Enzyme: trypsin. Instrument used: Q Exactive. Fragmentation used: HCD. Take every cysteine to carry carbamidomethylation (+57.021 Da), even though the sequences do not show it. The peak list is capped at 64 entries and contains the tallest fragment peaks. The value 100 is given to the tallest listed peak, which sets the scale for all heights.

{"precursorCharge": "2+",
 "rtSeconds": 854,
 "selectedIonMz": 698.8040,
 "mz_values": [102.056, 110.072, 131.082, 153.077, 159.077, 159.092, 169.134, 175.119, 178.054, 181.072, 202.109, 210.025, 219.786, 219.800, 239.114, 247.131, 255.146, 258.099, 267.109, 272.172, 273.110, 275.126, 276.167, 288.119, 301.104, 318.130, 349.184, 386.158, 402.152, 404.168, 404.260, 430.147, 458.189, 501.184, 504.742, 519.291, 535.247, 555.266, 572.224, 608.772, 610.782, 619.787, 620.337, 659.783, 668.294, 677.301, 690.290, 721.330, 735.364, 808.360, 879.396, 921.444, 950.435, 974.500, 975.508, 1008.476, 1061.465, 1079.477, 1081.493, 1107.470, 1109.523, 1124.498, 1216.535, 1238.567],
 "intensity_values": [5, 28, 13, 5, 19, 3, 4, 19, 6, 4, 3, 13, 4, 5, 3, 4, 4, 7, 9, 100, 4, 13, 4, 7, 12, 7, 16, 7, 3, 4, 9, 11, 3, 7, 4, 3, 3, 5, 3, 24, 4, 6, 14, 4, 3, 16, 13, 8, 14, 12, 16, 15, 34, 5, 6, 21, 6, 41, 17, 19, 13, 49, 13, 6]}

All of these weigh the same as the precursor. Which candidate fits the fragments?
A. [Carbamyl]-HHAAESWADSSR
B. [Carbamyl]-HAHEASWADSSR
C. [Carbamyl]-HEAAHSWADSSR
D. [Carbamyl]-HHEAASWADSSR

Pick D, [Carbamyl]-HHEAASWADSSR. Matches among the b and y ions: 10 for A, 9 for B, 8 for C and 12 for D.

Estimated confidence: 85%
Fragment annotation:
| m/z | ion |
|---|---|
| 1079.477 | y10 |
| 950.435 | y9 |
| 110.072 | immonium H |
| 608.772 | y11++ |
| 175.119 | y1 |
| 349.184 | y3 |
| 879.396 | y8 |
| 1216.535 | y11 |
| 690.290 | parent-NH3++ |
| 808.360 | y7 |
| 721.330 | y6 |
| 318.130 | b2 |
| 1061.465 | y10-H2O |
| 102.056 | immonium E |
| 153.077 | a1 |
| 181.072 | b1 |
| 535.247 | y5 |
| 159.092 | immonium W |